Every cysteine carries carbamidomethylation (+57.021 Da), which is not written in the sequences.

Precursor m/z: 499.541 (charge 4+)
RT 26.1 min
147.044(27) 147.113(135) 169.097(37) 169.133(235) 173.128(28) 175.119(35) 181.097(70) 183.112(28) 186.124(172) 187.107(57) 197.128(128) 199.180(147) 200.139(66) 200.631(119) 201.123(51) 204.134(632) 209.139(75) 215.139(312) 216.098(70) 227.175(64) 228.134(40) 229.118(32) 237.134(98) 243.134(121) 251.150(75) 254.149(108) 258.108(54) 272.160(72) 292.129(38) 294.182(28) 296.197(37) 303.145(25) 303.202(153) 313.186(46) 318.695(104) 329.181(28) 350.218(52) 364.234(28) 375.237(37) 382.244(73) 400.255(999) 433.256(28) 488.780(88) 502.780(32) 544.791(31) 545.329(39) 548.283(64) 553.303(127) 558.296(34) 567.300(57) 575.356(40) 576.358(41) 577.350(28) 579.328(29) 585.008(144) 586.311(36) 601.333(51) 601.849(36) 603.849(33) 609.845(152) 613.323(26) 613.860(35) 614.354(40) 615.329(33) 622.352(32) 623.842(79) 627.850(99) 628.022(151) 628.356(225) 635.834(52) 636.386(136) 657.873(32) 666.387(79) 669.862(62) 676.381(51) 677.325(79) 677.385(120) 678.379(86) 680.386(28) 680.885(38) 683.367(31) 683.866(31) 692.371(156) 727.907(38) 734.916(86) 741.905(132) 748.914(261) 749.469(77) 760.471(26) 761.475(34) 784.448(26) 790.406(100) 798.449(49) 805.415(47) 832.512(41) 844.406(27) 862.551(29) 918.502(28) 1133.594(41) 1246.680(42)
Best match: IEYRLDKTNIIHVPVGK
Match confidence: high
Modifications: none; Molecular formula: C91H151N25O25; Matched intensity: 68%; Protein: Large ribosomal subunit protein uL1 (rplA, C7G6S5); Stretches of unproven order: Y3-D6, T8-N9
Interpreted peaks: 400.255 y4; 204.134 y2; 215.139 a2; 748.914 b12^2; 169.133 int VP-28; 628.356 y16^3 iso1; 186.124 y2-18; 303.202 y3; 628.022 y16^3; 199.180 int II-28; 585.008 y15^3; 636.386 y6; 147.113 y1; 197.128 int VP; 243.134 b2; 200.631 y4^2; 254.149 int PVG; 318.695 y6^2; 790.406 b6; 237.134 int HV; 623.842 b10^2; 749.469 y7; 209.139 int HV-28; 251.150 int IH; 382.244 y4-18; 216.098 int TN; 200.139 int NI-28; 548.283 int YRLD; 227.175 int II; 567.300 b9^2; 187.107 y2-17; 350.218 int IHV; 201.123 int LD-28; 798.449 b13^2; 1246.680 b10; 1133.594 b9; 228.134 int NI; 680.885 b11^2 iso1; 296.197 int VPV; 375.237 y7^2; 558.296 b9-18^2; 615.329 b10-17^2; 229.118 int LD; 862.551 y8; 680.386 b11^2; 433.256 int YRL; 329.181 int TNI; 364.234 int IIH; 918.502 b7

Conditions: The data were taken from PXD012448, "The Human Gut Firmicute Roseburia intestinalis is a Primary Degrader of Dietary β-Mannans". Sample organism: Roseburia intestinalis L1-82. The study asks how the gut Firmicute Roseburia intestinalis degrades dietary β-mannans. Cultures grown on YCFA with glucose or acetylated galactoglucomannan (AcGGM) as sole carbon source were compared by label-free proteomics of gel-fractionated proteins. The peptides come from proteins digested with trypsin. Acquisition details: instrument Q Exactive, fragmentation HCD.